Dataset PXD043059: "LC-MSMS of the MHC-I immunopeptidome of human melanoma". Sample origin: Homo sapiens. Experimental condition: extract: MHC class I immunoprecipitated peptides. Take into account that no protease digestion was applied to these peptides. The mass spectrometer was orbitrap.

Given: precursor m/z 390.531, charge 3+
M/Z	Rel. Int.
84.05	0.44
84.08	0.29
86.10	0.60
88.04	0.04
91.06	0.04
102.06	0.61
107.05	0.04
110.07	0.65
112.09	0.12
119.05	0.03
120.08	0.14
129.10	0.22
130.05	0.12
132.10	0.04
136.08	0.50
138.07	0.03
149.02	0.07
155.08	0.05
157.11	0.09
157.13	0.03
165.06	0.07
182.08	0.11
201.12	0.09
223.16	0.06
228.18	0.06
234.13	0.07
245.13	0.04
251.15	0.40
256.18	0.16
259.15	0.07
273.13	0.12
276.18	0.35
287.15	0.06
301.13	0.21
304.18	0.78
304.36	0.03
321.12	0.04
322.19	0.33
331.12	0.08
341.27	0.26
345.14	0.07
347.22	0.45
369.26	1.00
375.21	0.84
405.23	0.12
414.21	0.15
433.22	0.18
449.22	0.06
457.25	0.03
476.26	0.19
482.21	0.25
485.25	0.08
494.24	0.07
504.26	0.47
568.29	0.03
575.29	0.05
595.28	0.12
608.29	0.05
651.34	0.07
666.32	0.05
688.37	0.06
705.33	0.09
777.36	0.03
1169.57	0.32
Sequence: RFAEALHYY
Match confidence: 0.99
Could also be: none found
Explained intensity: 69%
From protein: Protein O-mannosyl-transferase TMTC2 (TMTC2, Q8N394)
Residues: 542-550
Order not shown by the fragments: R1-F2
Matched peaks: 182.08 (y1), 345.14 (y2), 482.21 (y3), 595.28 (y4), 666.32 (y5), 304.18 (b2), 375.21 (b3), 504.26 (b4), 575.29 (b5), 777.36 (y6-H2O), 287.15 (b2-NH3), 276.18 (a2), 347.22 (a3), 476.26 (a4), 1169.57 (precursor), 223.16 (LH-CO internal), 251.15 (LH internal), 273.13 (HY-CO internal), 301.13 (HY internal), 322.19 (ALH internal), 414.21 (LHY internal), 485.25 (ALHY internal), 84.05 (imm. E-H2O), 86.10 (imm. L/I), 102.06 (imm. E), 110.07 (imm. H), 112.09 (imm. R-NH3), 120.08 (imm. F), 136.08 (imm. Y)